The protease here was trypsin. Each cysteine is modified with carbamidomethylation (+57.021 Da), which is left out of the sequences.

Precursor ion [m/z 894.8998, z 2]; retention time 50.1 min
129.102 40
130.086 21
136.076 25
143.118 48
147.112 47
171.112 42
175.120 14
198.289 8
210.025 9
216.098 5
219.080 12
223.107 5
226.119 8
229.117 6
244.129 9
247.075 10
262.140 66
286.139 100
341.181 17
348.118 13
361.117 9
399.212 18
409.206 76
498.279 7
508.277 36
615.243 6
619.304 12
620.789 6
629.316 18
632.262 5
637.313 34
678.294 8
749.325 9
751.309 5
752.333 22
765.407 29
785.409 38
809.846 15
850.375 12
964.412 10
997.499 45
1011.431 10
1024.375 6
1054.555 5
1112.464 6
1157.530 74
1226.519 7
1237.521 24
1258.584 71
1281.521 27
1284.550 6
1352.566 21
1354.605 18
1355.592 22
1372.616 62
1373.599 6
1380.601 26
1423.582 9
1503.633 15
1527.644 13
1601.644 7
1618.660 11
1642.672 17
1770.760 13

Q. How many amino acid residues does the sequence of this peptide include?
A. Peptide length = 15 residues.

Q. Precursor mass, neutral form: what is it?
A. (m/z − 1.00728) × 2 = 1787.785 Da.

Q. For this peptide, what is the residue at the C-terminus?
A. Lysine (K).

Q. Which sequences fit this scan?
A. GLDMNTCTMKEVFDK (99%)

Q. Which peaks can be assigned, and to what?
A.
  286.139 b3
  409.206 y3
  1157.530 y9
  1258.584 y10
  262.140 y2
  1372.616 y11
  143.118 a2
  147.112 y1
  997.499 y8
  171.112 b2
  129.102 y1-H2O
  508.277 y4
  637.313 y5
  765.407 y6
  1281.521 b11
  1380.601 b12
  752.333 y12++
  1355.592 y11-NH3
  130.086 y1-NH3
  1354.605 y11-H2O
  1642.672 b14
  809.846 y13++
  1527.644 b13
  619.304 y5-H2O
  219.080 int. DM-CO
  1618.660 y13
  247.075 int. DM
  244.129 y2-H2O
  361.117 int. DMN
  678.294 y11-NH3++
  1601.644 y13-NH3
  229.117 int. LD
  1024.375 b9
  615.243 b6-NH3
  620.789 y10-H2O++
  216.098 int. NT
  632.262 b6

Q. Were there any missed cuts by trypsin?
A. 1 (after K10).

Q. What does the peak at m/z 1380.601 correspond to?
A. The ion observed at m/z 1380.601 is b12. It represents the first 12 residues (GLDMNTCTMKEV), charge 1+.

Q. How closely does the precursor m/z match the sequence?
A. By calculation the m/z is 894.9019, which means an error of -2.3 ppm.

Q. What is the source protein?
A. Rab GDP dissociation inhibitor (SMACR_01701, A0A8S9A132), residues 170 to 184.